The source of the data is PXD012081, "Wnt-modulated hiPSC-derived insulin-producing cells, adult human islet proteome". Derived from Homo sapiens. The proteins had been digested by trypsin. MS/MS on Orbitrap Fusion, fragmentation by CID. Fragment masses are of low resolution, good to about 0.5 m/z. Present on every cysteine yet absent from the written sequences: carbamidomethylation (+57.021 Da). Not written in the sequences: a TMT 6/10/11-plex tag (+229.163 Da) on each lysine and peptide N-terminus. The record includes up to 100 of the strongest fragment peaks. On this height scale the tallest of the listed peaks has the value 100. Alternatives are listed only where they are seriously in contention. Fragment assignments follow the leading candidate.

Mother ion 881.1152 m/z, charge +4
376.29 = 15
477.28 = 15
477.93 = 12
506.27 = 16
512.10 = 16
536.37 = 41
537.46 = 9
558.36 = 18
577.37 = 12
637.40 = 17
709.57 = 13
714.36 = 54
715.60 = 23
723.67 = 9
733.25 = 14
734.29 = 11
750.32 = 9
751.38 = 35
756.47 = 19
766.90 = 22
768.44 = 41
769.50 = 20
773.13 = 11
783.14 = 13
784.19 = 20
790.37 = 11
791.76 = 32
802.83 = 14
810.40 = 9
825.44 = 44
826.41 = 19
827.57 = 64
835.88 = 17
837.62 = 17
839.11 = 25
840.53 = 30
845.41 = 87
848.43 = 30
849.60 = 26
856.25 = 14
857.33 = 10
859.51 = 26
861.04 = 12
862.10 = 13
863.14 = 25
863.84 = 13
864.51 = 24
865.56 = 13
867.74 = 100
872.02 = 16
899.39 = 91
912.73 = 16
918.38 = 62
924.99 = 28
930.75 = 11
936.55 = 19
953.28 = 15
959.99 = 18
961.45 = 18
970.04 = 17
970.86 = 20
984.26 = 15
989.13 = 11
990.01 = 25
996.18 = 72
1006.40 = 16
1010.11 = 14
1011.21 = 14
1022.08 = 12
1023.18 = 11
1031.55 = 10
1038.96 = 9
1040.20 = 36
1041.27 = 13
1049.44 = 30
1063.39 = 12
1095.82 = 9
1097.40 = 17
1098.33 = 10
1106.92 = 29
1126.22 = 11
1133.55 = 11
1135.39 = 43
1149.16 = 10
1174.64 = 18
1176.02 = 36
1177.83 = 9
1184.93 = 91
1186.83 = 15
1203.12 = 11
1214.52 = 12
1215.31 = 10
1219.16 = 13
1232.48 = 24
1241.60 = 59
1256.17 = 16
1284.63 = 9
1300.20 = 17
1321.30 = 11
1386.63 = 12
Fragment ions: no assignments
Call: unidentified
Precursor neutral mass: 3520.432 Da